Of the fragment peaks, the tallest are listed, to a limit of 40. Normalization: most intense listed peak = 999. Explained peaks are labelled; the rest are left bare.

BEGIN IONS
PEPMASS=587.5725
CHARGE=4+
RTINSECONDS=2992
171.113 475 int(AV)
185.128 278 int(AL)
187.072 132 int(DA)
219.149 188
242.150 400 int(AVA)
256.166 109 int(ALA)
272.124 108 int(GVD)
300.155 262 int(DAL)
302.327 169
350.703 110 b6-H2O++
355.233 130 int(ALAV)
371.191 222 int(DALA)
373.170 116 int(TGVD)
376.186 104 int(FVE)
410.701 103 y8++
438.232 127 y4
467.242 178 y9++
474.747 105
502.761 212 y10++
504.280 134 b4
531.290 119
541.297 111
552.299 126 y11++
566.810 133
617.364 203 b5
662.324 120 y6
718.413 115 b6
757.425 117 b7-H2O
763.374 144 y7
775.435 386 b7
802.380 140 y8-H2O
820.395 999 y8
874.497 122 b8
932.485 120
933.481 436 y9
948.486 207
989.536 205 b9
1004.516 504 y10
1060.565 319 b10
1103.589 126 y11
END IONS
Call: KFVELTGVDALAVAIGTSHGAYK (99%)
PTMs: none | Formula: C107H171N27O32 | Precursor mass error: +1.1 ppm | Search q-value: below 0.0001 | Protein match: fructose-bisphosphate aldolase (QR46_0069, A0A132P0R7) | Protein's organism: Giardia duodenalis | Order not fixed by the main ion series: K1-E4, L11-A12, S18-H19, G20-K23

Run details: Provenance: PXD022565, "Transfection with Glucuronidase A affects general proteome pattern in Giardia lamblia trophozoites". Sample species: Giardia duodenalis assemblage B. Protease: trypsin. The fragmentation method was HCD, and the measurements were made on Q Exactive HF.